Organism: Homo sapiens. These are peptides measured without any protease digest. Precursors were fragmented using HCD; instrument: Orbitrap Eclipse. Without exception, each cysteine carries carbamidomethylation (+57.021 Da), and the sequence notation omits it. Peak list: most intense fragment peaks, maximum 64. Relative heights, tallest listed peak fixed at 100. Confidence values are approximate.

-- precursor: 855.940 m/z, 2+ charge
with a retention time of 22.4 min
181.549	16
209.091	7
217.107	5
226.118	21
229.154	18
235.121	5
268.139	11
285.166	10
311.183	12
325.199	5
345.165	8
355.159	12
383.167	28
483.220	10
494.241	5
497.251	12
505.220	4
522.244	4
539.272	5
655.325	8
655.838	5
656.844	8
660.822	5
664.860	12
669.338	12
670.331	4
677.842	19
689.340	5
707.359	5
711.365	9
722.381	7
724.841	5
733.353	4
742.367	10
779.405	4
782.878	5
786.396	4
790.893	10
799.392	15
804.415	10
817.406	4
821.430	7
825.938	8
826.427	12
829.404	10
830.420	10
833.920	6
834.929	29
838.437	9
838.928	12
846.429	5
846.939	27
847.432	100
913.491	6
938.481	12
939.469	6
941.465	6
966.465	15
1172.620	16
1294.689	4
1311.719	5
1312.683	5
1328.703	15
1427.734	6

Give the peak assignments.
229.154 = y2 +PL, 711.365 = y6, 1172.620 = y10, 1328.703 = y11 +R, 664.860 = y11^2, 722.381 = y12^2 +D, 268.139 = b2 +[-17.0265]-QR, 383.167 = b3 +D, 539.272 = b4 +R, 707.359 = b6 +PA, 677.842 = b11^2, 830.420 = y7-H2O, 522.244 = b4-NH3, 689.340 = b6-H2O, 846.429 = b7-NH3, 669.338 = b11-NH3^2, 733.353 = b12-NH3^2, 846.939 = precursor-H2O^2, 847.432 = precursor-NH3^2, 226.118 = int. PQ, 235.121 = int. HP, 325.199 = int. RPA, 355.159 = int. PQE, 483.220 = int. PQEQ

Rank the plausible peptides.
1. [-17.0265]-QRDRPARHPQEQPL, almost certain, 99%

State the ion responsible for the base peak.
Assignment for m/z 847.432: precursor-NH3^2, i.e. the whole peptide after loss of ammonia.